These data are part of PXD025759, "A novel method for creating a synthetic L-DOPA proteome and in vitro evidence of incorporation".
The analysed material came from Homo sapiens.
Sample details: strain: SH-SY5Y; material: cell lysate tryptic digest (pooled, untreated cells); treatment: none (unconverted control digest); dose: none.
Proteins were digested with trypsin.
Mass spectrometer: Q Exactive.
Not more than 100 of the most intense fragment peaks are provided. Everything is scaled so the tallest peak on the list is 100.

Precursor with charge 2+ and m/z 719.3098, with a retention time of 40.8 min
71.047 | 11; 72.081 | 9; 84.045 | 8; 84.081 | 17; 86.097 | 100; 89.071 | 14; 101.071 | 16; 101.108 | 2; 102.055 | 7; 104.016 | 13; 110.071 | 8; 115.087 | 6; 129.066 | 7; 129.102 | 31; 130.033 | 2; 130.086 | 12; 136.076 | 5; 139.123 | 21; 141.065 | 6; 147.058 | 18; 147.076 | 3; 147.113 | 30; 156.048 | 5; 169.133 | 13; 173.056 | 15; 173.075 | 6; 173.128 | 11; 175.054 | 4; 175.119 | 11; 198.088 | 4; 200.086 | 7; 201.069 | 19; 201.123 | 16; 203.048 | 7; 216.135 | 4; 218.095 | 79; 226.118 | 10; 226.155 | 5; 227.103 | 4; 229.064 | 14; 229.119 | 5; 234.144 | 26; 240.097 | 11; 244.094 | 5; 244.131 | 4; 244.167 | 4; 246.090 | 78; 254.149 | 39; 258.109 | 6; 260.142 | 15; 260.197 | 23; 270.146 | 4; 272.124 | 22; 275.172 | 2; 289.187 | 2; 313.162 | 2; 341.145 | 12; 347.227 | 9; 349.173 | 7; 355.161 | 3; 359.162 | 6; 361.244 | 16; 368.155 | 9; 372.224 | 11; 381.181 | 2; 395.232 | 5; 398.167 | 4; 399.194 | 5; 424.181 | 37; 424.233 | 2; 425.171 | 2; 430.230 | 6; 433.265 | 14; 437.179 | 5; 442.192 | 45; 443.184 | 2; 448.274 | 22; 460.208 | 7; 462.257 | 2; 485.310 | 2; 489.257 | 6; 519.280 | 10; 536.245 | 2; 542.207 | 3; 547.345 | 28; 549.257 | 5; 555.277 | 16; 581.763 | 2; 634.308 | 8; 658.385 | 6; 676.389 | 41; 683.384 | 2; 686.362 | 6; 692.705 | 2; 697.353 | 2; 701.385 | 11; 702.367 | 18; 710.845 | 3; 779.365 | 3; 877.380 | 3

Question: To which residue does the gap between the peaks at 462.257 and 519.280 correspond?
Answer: The gap amounts to 57.023; the matching residue is glycine (G) at residue mass 57.021.

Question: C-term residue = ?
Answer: That is lysine (K).

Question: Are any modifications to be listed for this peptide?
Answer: Yes, it bears propionamide on C2.

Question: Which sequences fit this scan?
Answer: AC[+71.0371]IDSNEDGDLSK, 99%

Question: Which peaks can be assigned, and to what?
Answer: 147.113 -> y1 +K; 234.144 -> y2 +S; 347.227 -> y3 +L; 462.257 -> y4 +D; 519.280 -> y5 +G; 634.308 -> y6 +D; 877.380 -> y8 +NE; 246.090 -> b2 +AC[+71.0371]; 129.102 -> y1-H2O; 130.086 -> y1-NH3; 216.135 -> y2-H2O; 218.095 -> a2; 84.045 -> immonium E-H2O; 84.081 -> immonium K-NH3; 86.097 -> immonium L/I; 101.108 -> immonium K; 102.055 -> immonium E

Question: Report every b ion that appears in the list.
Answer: b2.

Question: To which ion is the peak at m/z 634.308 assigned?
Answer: The peak at m/z 634.308 is the ion y6, which here means the last 6 residues (DGDLSK), charge 1+.

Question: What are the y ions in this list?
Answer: y1, y2, y3, y4, y5, y6 and y8.